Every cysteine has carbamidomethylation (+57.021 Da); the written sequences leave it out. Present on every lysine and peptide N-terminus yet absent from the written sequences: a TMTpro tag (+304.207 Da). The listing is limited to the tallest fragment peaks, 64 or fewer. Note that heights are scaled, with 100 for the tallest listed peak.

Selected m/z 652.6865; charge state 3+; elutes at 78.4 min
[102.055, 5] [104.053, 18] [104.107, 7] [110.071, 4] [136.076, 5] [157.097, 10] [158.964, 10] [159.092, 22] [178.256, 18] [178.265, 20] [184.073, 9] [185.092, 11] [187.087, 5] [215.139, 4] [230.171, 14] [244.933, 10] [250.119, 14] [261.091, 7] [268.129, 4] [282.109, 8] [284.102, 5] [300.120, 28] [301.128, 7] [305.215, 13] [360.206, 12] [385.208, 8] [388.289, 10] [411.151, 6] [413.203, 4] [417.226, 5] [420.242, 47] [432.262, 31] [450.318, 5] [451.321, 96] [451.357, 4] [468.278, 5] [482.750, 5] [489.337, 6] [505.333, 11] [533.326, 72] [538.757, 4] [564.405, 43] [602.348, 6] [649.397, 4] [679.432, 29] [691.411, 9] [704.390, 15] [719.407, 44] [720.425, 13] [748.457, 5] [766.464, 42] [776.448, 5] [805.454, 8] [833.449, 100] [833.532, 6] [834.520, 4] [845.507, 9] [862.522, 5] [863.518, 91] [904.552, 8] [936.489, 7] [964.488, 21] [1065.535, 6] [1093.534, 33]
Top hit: DIWNMEPSDLK 0.99
Elemental formula: C75[13C]14H140N16[15N]4O26S; Explained intensity: 76%; Bond coverage: 10 of 10; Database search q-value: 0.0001; From protein: Glycogen phosphorylase, liver form (Pygl, Q9ET01); Order not shown by the fragments: none
Peak annotations: b4 at 833.449, y1 at 451.321, y5 at 863.518, b2 at 533.326, b1 at 420.242, b3 at 719.407, y2 at 564.405, y4 at 766.464, b6 at 1093.534, y5²⁺ at 432.262, y3 at 679.432, int(PSD) at 300.120, imm. W at 159.092, b5 at 964.488, imm. M at 104.053, whole tag at 305.215, int(PS) at 185.092, a2 at 505.333, int(PS-CO) at 157.097, a3 at 691.411, y5-H2O at 845.507, int(PSD-H2O) at 282.109, a4 at 805.454, a5 at 936.489, int(ME) at 261.091, int(WN) at 301.128, a6 at 1065.535, y4-H2O at 748.457, imm. E at 102.055, int(PSDL) at 413.203

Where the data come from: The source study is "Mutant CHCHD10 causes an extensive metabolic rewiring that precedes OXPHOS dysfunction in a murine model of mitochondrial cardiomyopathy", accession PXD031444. Biological source: Mus musculus. Sample conditions: material: heart. Digestion: trypsin. The peptide ions were fragmented by HCD; the mass spectrometer was Orbitrap Fusion Lumos.